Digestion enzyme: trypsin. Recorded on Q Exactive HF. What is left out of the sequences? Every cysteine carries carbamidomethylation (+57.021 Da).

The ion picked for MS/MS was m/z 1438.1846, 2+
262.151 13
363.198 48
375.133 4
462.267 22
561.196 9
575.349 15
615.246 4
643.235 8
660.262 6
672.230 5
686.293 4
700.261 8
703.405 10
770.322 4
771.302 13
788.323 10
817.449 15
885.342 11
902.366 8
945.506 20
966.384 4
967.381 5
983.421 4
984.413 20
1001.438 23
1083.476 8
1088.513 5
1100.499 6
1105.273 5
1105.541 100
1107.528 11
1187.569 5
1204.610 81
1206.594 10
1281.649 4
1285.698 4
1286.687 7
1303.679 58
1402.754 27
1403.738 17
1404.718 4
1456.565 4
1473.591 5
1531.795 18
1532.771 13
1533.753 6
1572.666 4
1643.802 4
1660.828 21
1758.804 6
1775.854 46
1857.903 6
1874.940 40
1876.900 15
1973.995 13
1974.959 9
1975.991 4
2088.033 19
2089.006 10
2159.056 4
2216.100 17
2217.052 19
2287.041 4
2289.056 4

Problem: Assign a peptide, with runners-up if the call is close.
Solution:
- VDMENAGANVVDEEVVVCQNQLVTSR 99%

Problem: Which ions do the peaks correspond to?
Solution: 262.151 y2 | 363.198 y3 | 375.133 internal MEN | 462.267 y4 | 575.349 y5 | 643.235 b6-17 | 660.262 b6 | 700.261 b7-17 | 703.405 y6 | 770.322 b8-18 | 771.302 b8-17 | 788.323 b8 | 817.449 y7 | 885.342 b9-17 | 902.366 b9 | 945.506 y8 | 983.421 b10-18 | 984.413 b10-17 | 1001.438 b10 | 1083.476 b11-17 | 1088.513 y9-17 | 1100.499 b11 | 1105.541 y9 | 1187.569 y10-17 | 1204.610 y10 | 1303.679 y11 | 1402.754 y12 | 1456.565 b14-17 | 1531.795 y13 | 1572.666 b15 | 1643.802 y14-17 | 1660.828 y14 | 1758.804 y15-17 | 1775.854 y15 | 1857.903 y16-17 | 1874.940 y16 | 1973.995 y17 | 2088.033 y18 | 2159.056 y19 | 2216.100 y20

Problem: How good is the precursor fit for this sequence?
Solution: Referenced to the computed m/z of 1438.1817, the error is +2.0 ppm.

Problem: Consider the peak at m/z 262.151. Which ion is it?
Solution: Identity of m/z 262.151: y2 - the last 2 residues (SR), charge 1+.

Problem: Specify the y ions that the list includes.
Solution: y2, y3, y4, y5, y6, y7, y8, y9, y10, y11, y12, y13, y14, y15, y16, y17, y18, y19 and y20.